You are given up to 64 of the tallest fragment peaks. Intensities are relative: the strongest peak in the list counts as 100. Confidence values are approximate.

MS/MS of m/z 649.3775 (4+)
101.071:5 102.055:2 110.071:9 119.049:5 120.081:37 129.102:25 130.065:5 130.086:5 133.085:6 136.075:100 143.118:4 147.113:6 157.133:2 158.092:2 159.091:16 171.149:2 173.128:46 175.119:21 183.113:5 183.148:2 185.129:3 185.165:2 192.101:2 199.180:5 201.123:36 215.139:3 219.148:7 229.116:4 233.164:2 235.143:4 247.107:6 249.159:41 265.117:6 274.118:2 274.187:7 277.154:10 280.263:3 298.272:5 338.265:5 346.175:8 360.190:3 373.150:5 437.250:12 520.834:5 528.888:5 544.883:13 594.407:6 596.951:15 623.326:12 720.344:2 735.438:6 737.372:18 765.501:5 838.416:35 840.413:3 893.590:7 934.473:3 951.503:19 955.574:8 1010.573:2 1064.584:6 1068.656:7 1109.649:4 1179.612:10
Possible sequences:
- LYTVVPRLVKFVDILTNWYVR, probability 99%
Mods: none | Molecular formula: C126H196N30O29 | Precursor mass error: +0.9 ppm | Backbone bonds with an ion: 10 of 20 | From protein: Isoleucine--tRNA ligase, cytoplasmic (IARS1, P41252) | Location: 716-736 | Species: Homo sapiens | Precursor neutral mass: 2593.481 Da | Order not fixed by the main ion series: L1-Y2, T3-V12
Peak identities:
120.081 → immonium F
136.075 → immonium Y
158.092 → y1-NH3
159.091 → immonium W
173.128 → internal TV-CO
175.119 → y1
183.113 → internal TV-H2O
201.123 → internal TV
215.139 → internal LT
229.116 → internal DI
247.107 → internal YT-H2O
249.159 → a2
265.117 → internal YT
274.187 → y2
277.154 → b2
360.190 → b3-H2O
437.250 → y3
594.407 → internal PRLVK
623.326 → y4
720.344 → y5-NH3
737.372 → y5
838.416 → y6
934.473 → y7-NH3
951.503 → y7
1064.584 → y8
1179.612 → y9

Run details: Material from Homo sapiens was analysed. The study profiles proteomes of primary human endothelial cells and fibroblasts activated with interleukin 1-beta, fractionated into secreted, cytoplasmic and nuclear proteins, to define cell type-specific inflammatory signatures. This dataset holds the cytoplasmic fraction of untreated (control) normal human dermal fibroblasts, with biological and technical replicates. Conditions of this sample: material: primary fibroblasts; treatment: untreated control; extract: cytoplasmic fraction; method: LC-MS/MS data-dependent, Q Exactive, label-free. For digestion, trypsin was used. The data were collected using HCD fragmentation.